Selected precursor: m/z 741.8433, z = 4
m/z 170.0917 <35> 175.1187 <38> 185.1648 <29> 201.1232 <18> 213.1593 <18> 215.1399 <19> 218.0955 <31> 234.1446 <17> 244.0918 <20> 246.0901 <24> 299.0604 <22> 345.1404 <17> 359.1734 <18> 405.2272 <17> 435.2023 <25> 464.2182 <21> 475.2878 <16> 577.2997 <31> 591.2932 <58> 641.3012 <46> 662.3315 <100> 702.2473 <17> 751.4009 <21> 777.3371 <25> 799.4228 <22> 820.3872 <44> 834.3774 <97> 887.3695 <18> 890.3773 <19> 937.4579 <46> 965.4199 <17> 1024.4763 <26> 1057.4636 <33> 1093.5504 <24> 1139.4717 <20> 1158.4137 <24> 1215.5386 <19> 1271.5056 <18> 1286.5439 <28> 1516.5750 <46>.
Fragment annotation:
| m/z | ion |
|---|---|
| 662.3315 | y6 |
| 834.3774 | y8 |
| 591.2932 | y5 |
| 175.1187 | y1 |
| 1286.5439 | y12 |
| 244.0918 | int. GDA |
| 1139.4717 | y11 |
| 890.3773 | b8-H2O |
| 965.4199 | y9 |
| 405.2272 | y3 |
| 345.1404 | int. TEN |
Proposed peptide: YDQATDTILTVTENIFSSMGDAGEMVR - 0.90
Mods: none; Formula: C125H198N32O47S2; Theoretical neutral mass: 2963.3529 Da; Mass error: -3.0 ppm; Cleavages seen: 8 of 26; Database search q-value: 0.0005; Precursor neutral mass: 2963.344 Da

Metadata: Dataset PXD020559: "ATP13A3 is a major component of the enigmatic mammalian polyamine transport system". Sample from Cricetulus griseus. The digestion used trypsin. The instrument was Q Exactive HF. Fragment m/z values are singly charged equivalents where a charge could be assigned, and as recorded otherwise.